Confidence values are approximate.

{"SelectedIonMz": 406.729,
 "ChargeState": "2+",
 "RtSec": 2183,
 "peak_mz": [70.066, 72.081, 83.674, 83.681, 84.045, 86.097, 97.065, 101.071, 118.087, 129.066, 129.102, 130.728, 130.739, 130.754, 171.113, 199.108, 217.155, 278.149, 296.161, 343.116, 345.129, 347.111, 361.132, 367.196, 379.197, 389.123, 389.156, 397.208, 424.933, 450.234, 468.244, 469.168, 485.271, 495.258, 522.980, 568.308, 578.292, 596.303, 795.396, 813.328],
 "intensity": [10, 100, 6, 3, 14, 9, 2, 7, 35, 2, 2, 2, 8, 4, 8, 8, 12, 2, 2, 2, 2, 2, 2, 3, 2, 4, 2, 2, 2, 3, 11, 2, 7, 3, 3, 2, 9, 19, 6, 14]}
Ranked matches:
  TPPTAQVV	confident
Mods: none
Molecular formula: C36H61N9O12
Calculated mass: 811.4440 Da
Matched intensity: 75%
Bonds covered: 6 of 7
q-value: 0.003
Neutral mass: 811.443 Da
Stretches of unproven order: T1-P2
Peak assignments: P immonium = 70.066; V immonium = 72.081; Q-NH3 immonium = 84.045; Q immonium = 101.071; y1 = 118.087; a2 = 171.113; b2 = 199.108; y2 = 217.155; b3-H2O = 278.149; b3 = 296.161; internal-PPTA = 367.196; b4-H2O = 379.197; b4 = 397.208; b5-H2O = 450.234; b5 = 468.244; internal-PPTAQ = 495.258; a6 = 568.308; b6-H2O = 578.292; b6 = 596.303

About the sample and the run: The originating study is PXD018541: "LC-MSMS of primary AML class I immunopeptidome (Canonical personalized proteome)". In terms of species, the sample is from Homo sapiens. Sample details: material: leukemic blasts; clinical group: acute myeloid leukemia; extract: MHC class I peptides. Take into account that no protease digestion was applied to these peptides. Which instrument? Q Exactive HF.